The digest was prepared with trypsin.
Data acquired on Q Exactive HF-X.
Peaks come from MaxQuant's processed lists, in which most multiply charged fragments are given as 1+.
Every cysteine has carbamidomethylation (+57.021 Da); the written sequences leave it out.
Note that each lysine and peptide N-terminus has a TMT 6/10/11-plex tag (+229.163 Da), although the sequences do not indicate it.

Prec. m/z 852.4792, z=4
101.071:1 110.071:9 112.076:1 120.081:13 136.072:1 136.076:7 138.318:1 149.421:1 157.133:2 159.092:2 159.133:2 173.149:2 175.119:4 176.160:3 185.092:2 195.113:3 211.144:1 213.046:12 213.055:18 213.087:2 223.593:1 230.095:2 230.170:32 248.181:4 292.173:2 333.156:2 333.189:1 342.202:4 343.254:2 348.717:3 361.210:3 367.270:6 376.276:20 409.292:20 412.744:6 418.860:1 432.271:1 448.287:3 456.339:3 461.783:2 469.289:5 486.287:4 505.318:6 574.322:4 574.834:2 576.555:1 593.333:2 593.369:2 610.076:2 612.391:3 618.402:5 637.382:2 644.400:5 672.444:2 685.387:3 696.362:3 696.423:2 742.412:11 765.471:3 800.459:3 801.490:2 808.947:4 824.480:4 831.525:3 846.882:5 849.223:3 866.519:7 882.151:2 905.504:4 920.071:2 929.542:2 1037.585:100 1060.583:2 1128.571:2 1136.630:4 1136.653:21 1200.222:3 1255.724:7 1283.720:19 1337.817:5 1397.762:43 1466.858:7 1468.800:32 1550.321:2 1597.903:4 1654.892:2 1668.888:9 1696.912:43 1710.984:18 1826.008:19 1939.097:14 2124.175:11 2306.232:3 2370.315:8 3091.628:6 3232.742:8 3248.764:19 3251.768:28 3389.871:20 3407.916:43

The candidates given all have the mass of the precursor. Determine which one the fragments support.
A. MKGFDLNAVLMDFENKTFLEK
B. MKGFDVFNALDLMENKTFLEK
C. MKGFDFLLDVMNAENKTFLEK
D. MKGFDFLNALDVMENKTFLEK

Option: B; peptide: MKGFDVFNALDLMENKTFLEK. b and y ions that find a matching peak: 12 for A, 23 for B, 12 for C and 14 for D.

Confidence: confident, 99%
Fragment annotation: {"immonium F": 120.08, "whole tag": 230.17, "int(FNA)": 333.16, "int(LDL)": 342.20, "b1": 361.21, "y1": 376.28, "b4^2": 461.78, "y2": 505.32, "y6^2": 612.39, "y3": 618.40, "y4": 765.47, "y5": 866.52, "b12^2": 905.50, "b5": 1037.59, "b6": 1136.65, "a7": 1255.72, "b7": 1283.72, "y7": 1337.82, "b8": 1397.76, "y8": 1466.86, "b9": 1468.80, "y9": 1597.90, "b11": 1696.91, "y10": 1710.98, "y11": 1826.01, "y12": 1939.10, "y14": 2124.18, "y16": 2370.32}